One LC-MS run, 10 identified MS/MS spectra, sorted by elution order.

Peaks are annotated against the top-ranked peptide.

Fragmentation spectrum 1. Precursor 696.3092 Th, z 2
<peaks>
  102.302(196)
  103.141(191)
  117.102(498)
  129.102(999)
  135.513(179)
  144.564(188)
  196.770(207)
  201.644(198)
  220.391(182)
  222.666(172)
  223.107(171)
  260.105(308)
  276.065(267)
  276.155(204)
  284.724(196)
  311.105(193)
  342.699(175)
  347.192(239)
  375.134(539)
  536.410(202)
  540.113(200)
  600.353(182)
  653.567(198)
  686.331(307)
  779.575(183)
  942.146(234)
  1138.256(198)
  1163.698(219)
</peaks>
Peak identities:
276.155	y2 +KE
347.192	y3 +A
686.331	y6 +HMA
260.105	b2 +VC(+57.02)
375.134	b3 +D
Putative IDs:
  VC(+57.02)DLM(+15.99)AHMAAKE (probable)

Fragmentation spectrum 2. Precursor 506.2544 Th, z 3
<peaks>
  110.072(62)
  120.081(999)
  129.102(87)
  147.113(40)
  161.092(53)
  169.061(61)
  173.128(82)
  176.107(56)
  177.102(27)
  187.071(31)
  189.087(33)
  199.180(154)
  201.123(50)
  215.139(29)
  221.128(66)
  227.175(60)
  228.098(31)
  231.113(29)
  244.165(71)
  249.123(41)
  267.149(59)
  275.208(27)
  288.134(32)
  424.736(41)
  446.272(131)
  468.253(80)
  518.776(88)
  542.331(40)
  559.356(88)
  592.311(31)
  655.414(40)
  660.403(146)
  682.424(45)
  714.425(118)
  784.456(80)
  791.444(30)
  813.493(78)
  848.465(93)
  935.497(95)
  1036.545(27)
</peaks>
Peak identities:
147.113	y1 +K
275.208	y2 +K
446.272	y4 +GN
559.356	y5 +L
660.403	y6 +T
791.444	y7 +M
848.465	y8 +G
424.736	y8++
935.497	y9 +S
468.253	y9++
1036.545	y10 +T
518.776	y10++
592.311	y11++ +F
187.071	b2 +EG
129.102	y1-H2O
542.331	y5-NH3
169.061	b2-H2O
161.092	int. TS-CO
189.087	int. TS
215.139	int. TL
221.128	int. FT-CO
231.113	int. FT-H2O
249.123	int. FT
120.081	imm. F
Putative IDs:
  EGFFTSGMTLGNKK (secure)

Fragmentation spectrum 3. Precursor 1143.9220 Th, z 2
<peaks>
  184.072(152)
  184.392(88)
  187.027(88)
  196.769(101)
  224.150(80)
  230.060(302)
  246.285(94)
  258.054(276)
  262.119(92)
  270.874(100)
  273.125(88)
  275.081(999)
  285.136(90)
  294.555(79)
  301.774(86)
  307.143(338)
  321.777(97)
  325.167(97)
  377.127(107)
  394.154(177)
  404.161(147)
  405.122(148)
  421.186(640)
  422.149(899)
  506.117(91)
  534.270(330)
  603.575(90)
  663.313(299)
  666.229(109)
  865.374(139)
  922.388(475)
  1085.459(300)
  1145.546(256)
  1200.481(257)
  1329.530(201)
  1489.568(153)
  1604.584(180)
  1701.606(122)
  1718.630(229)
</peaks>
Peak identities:
307.143	y2 +C(+57.02)K
421.186	y3 +N
534.270	y4 +I
663.313	y5 +E
865.374	y7 +SD
922.388	y8 +G
1085.459	y9 +Y
1200.481	y10 +D
1329.530	y11 +E
1489.568	y12 +C(+57.02)
1604.584	y13 +D
1718.630	y14 +N
275.081	b2 +C(+57.02)N
422.149	b3 +F
404.161	y3-NH3
1701.606	y14-NH3
258.054	b2-NH3
405.122	b3-NH3
666.229	b5-NH3
394.154	a3
262.119	int. NF
Putative IDs:
  C(+57.02)NFFNDC(+57.02)EDYGSDEINC(+57.02)K (secure)

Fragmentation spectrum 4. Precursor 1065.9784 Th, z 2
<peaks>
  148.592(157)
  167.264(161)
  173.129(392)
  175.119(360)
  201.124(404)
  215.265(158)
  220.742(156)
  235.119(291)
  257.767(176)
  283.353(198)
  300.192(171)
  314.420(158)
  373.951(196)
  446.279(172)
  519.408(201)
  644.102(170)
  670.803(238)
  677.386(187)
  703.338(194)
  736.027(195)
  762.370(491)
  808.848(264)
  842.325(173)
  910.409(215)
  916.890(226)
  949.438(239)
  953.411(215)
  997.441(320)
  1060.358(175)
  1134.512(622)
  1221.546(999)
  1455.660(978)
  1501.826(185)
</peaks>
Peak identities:
175.119	y1 +R
762.370	y6
1134.512	y9 +WAD
1221.546	y10 +S
1455.660	y12 +PH
201.124	b2 +SL
300.192	b3 +V
910.409	b8
997.441	b9 +S
670.803	y11-H2O++
173.129	a2
235.119	int. PH
Putative IDs:
  SLVTDC(+57.02)PHSWADC(+57.02)VAWAR (probable)

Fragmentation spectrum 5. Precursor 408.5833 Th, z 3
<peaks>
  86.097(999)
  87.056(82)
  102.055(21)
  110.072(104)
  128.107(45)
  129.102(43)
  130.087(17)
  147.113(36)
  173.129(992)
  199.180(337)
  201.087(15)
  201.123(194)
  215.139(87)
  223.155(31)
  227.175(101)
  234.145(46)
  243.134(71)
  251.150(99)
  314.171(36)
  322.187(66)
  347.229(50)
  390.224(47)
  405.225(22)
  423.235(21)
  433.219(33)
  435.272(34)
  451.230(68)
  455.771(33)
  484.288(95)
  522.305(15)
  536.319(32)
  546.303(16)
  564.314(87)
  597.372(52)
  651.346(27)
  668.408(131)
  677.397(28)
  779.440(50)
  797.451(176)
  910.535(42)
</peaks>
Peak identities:
147.113	y1 +K
234.145	y2 +S
347.229	y3 +L
484.288	y4 +H
597.372	y5 +L
668.408	y6 +A
797.451	y7 +E
910.535	y8 +L
455.771	y8++
201.123	b2 +SL
129.102	y1-H2O
130.087	y1-NH3
779.440	y7-H2O
390.224	y7-H2O++
173.129	a2
199.180	int. LL-CO
201.087	int. EA
215.139	int. LE-CO
223.155	int. LH-CO
227.175	int. LL
243.134	int. LE
251.150	int. LH
314.171	int. LEA
322.187	int. ALH
435.272	int. ALHL
451.230	int. EALH
86.097	imm. L/I
102.055	imm. E
110.072	imm. H
Putative IDs:
  SLLLEALHLSK (secure)

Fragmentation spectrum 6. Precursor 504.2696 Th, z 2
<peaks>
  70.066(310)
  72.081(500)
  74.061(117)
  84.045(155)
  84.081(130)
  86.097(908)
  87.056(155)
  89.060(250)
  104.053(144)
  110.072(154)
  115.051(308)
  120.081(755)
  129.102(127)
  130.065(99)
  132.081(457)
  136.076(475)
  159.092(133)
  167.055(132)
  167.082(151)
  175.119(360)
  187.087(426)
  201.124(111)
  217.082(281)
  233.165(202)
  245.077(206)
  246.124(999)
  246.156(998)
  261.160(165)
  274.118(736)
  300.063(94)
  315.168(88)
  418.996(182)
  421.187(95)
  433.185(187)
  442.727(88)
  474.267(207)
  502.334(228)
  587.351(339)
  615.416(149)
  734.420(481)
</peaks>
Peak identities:
175.119	y1 +R
246.156	y2 +A
474.267	y4 +ID
587.351	y5 +L
734.420	y6 +F
274.118	b2 +SW
421.187	b3 +F
246.124	a2
233.165	int. FL-CO
261.160	int. FL
86.097	imm. L/I
120.081	imm. F
159.092	imm. W
Putative IDs:
  SWFLIDAR (secure)

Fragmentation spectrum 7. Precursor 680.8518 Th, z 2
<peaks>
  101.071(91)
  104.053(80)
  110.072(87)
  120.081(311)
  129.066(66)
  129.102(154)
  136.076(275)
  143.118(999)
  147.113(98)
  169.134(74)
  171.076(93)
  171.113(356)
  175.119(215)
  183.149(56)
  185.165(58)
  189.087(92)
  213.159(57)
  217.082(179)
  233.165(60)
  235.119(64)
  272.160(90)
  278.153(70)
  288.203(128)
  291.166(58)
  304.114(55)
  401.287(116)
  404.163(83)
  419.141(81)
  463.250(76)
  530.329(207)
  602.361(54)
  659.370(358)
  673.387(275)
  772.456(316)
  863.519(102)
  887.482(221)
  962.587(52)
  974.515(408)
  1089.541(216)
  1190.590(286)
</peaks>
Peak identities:
175.119	y1 +R
288.203	y2 +L
401.287	y3 +I
530.329	y4 +E
659.370	y5 +E
772.456	y6 +L
887.482	y7 +D
974.515	y8 +S
1089.541	y9 +D
1190.590	y10 +T
171.113	b2 +GI
272.160	b3 +T
143.118	a2
189.087	int. TD-CO
217.082	int. TD
304.114	int. TDS
419.141	int. TDSD
Putative IDs:
  GITDSDLEEILR (secure)

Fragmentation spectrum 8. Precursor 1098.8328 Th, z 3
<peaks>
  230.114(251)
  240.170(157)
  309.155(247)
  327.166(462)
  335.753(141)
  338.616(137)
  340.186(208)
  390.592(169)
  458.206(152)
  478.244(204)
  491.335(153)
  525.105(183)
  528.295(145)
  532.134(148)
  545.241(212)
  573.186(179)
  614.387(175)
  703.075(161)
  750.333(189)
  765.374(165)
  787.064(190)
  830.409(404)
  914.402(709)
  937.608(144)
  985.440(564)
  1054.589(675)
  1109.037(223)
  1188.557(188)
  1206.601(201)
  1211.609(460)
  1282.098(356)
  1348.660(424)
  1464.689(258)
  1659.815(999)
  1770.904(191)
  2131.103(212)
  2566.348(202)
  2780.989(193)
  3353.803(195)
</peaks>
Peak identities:
478.244	y4
914.402	y8
985.440	y9 +A
1211.609	y11 +IL
1348.660	y12 +H
1659.815	y15 +PVD
830.409	y15++
1188.557	y21++
309.155	int. PTQ-H2O
327.166	int. PTQ
458.206	int. PTQM
Putative IDs:
  GMSPTQMWC(+57.02)NNSQLPVDHILAGSYETAMR (probable)

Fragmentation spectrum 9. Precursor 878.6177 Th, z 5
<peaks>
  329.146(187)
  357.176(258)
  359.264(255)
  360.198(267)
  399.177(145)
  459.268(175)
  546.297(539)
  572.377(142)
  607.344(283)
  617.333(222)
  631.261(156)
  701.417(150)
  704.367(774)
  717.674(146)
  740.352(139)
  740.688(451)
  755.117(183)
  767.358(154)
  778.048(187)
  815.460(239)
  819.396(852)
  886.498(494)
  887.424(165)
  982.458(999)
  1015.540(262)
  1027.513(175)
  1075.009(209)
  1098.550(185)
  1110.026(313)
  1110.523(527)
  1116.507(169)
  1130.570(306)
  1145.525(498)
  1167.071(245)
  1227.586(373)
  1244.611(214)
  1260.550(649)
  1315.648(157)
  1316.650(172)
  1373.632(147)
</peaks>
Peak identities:
360.198	y3 +NAR
459.268	y4 +V
546.297	y5 +S
617.333	y6 +A
704.367	y7 +S
819.396	y8 +D
982.458	y9 +Y
1145.525	y10 +Y
1260.550	y11 +D
1373.632	y12 +L
1110.026	b20++
740.352	b20+++
778.048	b21+++ +I
887.424	b24+++ +AQE
329.146	int. AQE
357.176	int. VEQ
1110.523	b20++ isotope
Putative IDs:
  HEAFESDLAAHQDRVEQIAAIAQELNELDYYDSASVNAR (probable)

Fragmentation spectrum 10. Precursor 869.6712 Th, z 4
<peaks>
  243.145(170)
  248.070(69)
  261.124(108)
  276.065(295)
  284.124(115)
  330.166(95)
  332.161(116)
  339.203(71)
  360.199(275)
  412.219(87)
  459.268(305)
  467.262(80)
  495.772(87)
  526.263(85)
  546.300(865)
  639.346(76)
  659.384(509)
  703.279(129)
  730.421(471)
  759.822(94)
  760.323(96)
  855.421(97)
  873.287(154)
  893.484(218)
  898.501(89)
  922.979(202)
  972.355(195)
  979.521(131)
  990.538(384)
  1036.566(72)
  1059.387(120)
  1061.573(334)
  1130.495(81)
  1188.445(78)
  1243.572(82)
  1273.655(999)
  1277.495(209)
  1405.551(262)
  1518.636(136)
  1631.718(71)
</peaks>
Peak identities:
360.199	y3 +ANR
459.268	y4 +V
546.300	y5 +S
659.384	y6 +L
730.421	y7 +A
893.484	y8 +Y
990.538	y9 +P
495.772	y9++
1061.573	y10 +A
1273.655	y12 +PD
922.979	y17++
979.521	y18++ +L
276.065	b2 +DC(+57.02)
873.287	b7
972.355	b8 +V
1059.387	b9 +S
1277.495	b11 +FA
1405.551	b12 +Q
703.279	b12++
1518.636	b13 +L
759.822	b13++
1631.718	b14 +L
1243.572	b22++
1188.445	b10-H2O
248.070	a2
243.145	int. NK
261.124	int. PY
284.124	int. PDA
330.166	int. LSE
332.161	int. APY
412.219	int. KPDA
760.323	b13++ isotope
Putative IDs:
  DC(+57.02)MDDVHVSFAQLLSELNKPDAPYALSVANR (secure)

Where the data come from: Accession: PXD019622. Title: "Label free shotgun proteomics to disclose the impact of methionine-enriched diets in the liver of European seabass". The sample is from Dicentrarchus labrax. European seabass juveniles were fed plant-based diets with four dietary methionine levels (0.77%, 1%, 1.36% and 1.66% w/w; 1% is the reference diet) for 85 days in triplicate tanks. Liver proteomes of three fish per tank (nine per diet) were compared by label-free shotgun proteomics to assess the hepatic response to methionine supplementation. Experimental condition: material: liver; time: 85 days of feeding. Peptides were produced with trypsin as the protease. Analysis was carried out on Q Exactive.